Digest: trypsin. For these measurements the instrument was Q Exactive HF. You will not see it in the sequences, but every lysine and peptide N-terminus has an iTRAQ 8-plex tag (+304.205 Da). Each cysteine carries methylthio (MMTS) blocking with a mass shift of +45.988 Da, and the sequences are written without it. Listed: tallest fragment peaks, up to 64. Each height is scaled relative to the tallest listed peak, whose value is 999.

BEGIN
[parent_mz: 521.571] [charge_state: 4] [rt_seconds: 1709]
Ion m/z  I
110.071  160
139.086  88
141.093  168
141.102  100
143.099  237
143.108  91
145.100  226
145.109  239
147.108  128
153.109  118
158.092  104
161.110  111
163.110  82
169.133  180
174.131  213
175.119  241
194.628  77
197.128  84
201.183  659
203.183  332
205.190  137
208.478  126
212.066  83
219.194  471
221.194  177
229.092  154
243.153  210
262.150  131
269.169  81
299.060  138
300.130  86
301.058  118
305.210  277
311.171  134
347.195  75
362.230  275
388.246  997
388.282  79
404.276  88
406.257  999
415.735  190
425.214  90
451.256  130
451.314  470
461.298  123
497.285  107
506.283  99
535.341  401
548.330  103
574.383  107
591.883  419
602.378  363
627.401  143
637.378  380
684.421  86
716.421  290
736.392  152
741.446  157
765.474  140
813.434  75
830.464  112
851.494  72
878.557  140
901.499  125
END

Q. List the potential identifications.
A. TPVNNALKDAK (prob. 99%)

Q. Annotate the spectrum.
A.
* 300.130 = int(NNA)
* 305.210 = whole tag
* 311.171 = int(PVN)
* 406.257 = b(1)
* 425.214 = int(PVNN)
* 451.314 = y(1)
* 535.341 = y(4)^2+
* 574.383 = a(3)
* 591.883 = y(5)^2+
* 602.378 = b(3)
* 627.401 = y(6)^2+
* 637.378 = y(3)
* 684.421 = y(7)^2+
* 716.421 = b(4)
* 741.446 = y(8)^2+
* 813.434 = b(5)-17
* 830.464 = b(5)
* 901.499 = b(6)

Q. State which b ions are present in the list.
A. b1, b3, b4, b5 and b6.

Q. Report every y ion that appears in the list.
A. y1, y3, y4, y5, y6, y7 and y8.

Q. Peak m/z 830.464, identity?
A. Ion b(5) is the peak at m/z 830.464: the first 5 residues (TPVNN), charge 1+.

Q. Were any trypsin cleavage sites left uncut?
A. 1: after K8.